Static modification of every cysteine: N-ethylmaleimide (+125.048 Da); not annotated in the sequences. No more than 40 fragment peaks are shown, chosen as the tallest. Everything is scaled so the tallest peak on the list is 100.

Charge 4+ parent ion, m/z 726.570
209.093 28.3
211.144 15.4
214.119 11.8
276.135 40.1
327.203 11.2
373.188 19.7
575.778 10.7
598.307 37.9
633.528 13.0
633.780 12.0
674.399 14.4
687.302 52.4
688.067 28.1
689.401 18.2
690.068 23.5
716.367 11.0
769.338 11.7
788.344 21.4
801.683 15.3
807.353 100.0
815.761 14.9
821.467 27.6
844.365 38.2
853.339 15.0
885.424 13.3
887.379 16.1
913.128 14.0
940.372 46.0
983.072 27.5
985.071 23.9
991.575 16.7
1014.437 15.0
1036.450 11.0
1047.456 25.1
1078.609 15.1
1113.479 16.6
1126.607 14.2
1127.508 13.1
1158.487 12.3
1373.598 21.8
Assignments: 885.424 (y(7)), 1113.479 (y(8)), 1373.598 (y(10)), 687.302 (y(10)++), 1036.450 (y(16)++), 769.338 (y(18)+++), 788.344 (y(19)+++), 807.353 (y(20)+++), 209.093 (b(2)), 887.379 (b(16)-NH3++), 373.188 (internal-PFQ)
Rank 1: [-17.0265]-QPFQGGSFFDHEGLPYCETHYHAK
Confidence: highly likely, 90%
Modifications: cyclisation to pyroglutamate on the N-terminus | Matched intensity: 35% | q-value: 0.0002 | Neutral mass: 2902.251 Da | Order not shown by the fragments: Q1-P2, F3-Q4, S7-F8, F9-L14, P15-Y16, E18-K24

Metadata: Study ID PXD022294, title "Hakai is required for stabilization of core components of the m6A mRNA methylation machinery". Sample origin: Drosophila melanogaster. Experimental condition: strain: S2R+; material: cells; silac mix: Hakai knockdown (heavy) vs lacZ control knockdown (light), forward. Digestion was done with trypsin. Precursors were fragmented using HCD; instrument: Q Exactive Plus.